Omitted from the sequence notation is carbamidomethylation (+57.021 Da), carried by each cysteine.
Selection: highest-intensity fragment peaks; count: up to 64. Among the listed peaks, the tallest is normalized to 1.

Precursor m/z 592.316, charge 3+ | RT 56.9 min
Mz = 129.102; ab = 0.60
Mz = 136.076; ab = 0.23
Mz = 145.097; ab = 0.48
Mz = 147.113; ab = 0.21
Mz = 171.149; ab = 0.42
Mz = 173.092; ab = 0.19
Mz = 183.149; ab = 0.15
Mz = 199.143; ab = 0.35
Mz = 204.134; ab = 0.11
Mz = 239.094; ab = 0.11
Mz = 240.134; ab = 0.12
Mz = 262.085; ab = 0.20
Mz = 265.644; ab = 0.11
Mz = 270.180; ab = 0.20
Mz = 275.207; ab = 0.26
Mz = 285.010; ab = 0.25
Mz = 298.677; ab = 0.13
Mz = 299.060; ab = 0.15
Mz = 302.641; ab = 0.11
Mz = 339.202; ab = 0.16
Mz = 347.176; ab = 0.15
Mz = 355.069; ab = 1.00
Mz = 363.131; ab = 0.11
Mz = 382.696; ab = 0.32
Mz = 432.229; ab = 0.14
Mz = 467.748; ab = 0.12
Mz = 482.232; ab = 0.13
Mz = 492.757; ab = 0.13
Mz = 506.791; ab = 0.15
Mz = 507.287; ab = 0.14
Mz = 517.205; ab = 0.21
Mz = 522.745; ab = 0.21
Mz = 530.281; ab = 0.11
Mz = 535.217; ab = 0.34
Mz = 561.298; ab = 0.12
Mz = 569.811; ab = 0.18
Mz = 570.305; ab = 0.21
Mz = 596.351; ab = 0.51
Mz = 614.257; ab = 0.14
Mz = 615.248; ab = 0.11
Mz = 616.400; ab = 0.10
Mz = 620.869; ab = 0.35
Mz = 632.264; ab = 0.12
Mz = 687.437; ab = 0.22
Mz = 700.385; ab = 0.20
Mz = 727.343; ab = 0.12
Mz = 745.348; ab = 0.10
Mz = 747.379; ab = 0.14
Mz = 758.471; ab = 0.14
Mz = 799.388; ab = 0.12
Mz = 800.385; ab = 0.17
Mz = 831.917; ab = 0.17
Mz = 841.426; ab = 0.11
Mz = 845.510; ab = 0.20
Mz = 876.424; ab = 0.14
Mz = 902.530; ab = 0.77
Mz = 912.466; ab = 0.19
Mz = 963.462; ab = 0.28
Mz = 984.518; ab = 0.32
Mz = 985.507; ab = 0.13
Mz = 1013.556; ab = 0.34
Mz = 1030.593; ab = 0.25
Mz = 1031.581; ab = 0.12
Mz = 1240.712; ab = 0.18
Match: TAM[+15.9949]NTPIQGSAADIIKK (0.99)
Cleavages seen: 11 of 16
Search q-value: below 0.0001
From protein: DNA polymerase I (polA, A0ABN3ZCW4)
Position in protein: 794-810
Taxon: Bacillus atrophaeus
Precursor neutral mass: 1773.926 Da
Residues whose order the peaks leave open: T1-A2, M3-T5, D13-I15
Labelled peaks: 147.113 y1, 275.207 y2, 616.400 y5, 687.437 y6, 758.471 y7, 845.510 y8, 902.530 y9, 1030.593 y10, 1240.712 y12, 620.869 y12²⁺, 173.092 b2, 535.217 b5, 632.264 b6, 745.348 b7, 129.102 y1-H2O, 1013.556 y10-NH3, 506.791 y10-H2O²⁺, 507.287 y10-NH3²⁺, 517.205 b5-H2O, 614.257 b6-H2O, 615.248 b6-NH3, 727.343 b7-H2O, 145.097 a2, 339.202 int PIQ, 363.131 int M[+15.9949]NT

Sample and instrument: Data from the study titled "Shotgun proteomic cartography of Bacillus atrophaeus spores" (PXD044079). organism=Bacillus atrophaeus ATCC 9372. Sample details: strain: ATCC 9372; material: spores; extract: SDS-PAGE single band, trypsin digest. Cleavage enzyme: trypsin. Tandem mass spectra were obtained on Q Exactive HF.